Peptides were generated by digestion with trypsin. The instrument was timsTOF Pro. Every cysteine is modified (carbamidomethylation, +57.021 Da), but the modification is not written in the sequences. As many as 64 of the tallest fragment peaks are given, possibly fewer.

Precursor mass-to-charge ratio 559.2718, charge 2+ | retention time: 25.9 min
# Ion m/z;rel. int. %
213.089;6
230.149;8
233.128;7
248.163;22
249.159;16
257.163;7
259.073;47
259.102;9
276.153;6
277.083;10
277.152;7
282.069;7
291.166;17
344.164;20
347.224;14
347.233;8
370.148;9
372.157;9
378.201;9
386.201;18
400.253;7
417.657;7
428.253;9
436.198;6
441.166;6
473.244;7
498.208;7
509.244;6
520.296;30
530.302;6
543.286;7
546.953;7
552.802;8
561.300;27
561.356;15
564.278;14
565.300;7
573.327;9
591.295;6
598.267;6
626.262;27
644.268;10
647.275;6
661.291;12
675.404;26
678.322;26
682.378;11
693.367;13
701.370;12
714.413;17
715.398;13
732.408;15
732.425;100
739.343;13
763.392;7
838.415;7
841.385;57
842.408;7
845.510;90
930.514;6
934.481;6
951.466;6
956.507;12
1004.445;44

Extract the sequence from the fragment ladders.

A precursor at m/z 559.2718 with charge 2+ means a neutral mass of 1116.529 Da.

Start at 19.018 (water plus a proton) and follow the y series from the C-terminus:
y? 291.166: +272.148 = a gap, left open
y? 378.201: +87.035 = S
y? 564.278: +186.077 = W
y? 678.322: +114.044 = N
y? 841.385: +163.063 = Y
y? 1004.445: +163.060 = Y
From the last y ion to the whole peptide (MH+): 113.09 = L/I

These singly charged ions give only part of the sequence: LYYNWS[272.148 Da]. L is written for L/I.

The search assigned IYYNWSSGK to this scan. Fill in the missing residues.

SGK weighs 272.148, for the gap of 272.148.
Whole peptide: calculated 1116.524 Da, measured 1116.529.

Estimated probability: 99%
Assignments:
841.385 → y7
1004.445 → y8
678.322 → y6
291.166 → y3
249.159 → a2
564.278 → y5
661.291 → y6-NH3
378.201 → y4
277.152 → b2